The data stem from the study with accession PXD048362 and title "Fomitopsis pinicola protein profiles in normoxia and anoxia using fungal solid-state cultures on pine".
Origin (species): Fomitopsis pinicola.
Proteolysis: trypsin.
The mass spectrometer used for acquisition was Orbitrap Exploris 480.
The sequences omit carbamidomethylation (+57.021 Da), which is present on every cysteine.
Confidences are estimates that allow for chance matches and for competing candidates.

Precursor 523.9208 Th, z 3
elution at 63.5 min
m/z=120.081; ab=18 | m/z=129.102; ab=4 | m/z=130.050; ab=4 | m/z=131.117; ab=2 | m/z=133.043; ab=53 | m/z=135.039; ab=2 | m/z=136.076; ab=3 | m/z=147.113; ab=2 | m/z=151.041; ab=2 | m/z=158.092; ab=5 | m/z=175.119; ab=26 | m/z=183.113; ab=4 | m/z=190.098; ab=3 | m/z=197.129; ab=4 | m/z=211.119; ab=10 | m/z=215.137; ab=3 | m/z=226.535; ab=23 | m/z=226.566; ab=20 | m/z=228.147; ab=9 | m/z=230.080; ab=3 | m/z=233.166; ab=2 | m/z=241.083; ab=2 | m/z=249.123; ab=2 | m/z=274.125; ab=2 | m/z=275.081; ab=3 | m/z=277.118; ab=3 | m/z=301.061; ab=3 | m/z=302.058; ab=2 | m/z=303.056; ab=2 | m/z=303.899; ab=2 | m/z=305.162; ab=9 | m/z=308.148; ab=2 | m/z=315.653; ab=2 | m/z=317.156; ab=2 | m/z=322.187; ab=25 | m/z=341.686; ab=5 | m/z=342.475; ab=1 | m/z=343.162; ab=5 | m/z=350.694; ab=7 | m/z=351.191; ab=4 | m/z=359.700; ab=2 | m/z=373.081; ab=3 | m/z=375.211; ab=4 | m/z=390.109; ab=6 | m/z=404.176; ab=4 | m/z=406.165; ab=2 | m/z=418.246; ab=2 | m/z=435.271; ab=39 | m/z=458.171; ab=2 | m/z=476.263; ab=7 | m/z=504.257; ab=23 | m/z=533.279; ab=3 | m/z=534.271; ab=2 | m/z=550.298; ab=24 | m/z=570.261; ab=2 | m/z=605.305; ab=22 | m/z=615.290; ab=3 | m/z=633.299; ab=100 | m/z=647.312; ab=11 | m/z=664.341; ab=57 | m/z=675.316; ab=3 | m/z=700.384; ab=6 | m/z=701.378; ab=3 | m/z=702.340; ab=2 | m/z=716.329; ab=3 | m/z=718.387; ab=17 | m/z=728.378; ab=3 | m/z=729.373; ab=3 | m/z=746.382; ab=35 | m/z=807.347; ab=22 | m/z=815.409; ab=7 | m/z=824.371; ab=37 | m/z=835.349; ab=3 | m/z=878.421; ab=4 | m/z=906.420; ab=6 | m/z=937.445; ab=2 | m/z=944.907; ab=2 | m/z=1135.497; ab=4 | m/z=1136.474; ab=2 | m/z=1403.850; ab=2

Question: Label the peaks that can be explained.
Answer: 175.119 -> y1 +R; 322.187 -> y2 +F; 435.271 -> y3 +L; 550.298 -> y4 +D; 664.341 -> y5 +N; 824.371 -> y6 +C; 228.147 -> b2 +AR; 375.211 -> b3 +F; 504.257 -> b4 +E; 633.299 -> b5 +E; 317.156 -> b5++; 746.382 -> b6 +L; 906.420 -> b7 +C; 158.092 -> y1-NH3; 305.162 -> y2-NH3; 418.246 -> y3-NH3; 647.312 -> y5-NH3; 807.347 -> y6-NH3; 404.176 -> y6-NH3++; 211.119 -> b2-NH3; 615.290 -> b5-H2O; 308.148 -> b5-H2O++; 728.378 -> b6-H2O; 476.263 -> a4; 605.305 -> a5; 718.387 -> a6; 878.421 -> a7; 249.123 -> FE-CO internal; 274.125 -> LC internal; 275.081 -> CN internal; 277.118 -> FE internal; 343.162 -> NDL internal; 390.109 -> CND internal; 120.081 -> imm F; 133.043 -> imm C(cam)

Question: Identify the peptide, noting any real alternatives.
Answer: ARFEELCNDLFR
Est. probability: 0.99

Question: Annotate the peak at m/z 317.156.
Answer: The ion b5++ accounts for m/z 317.156: the first 5 residues (ARFEE), charge 2+.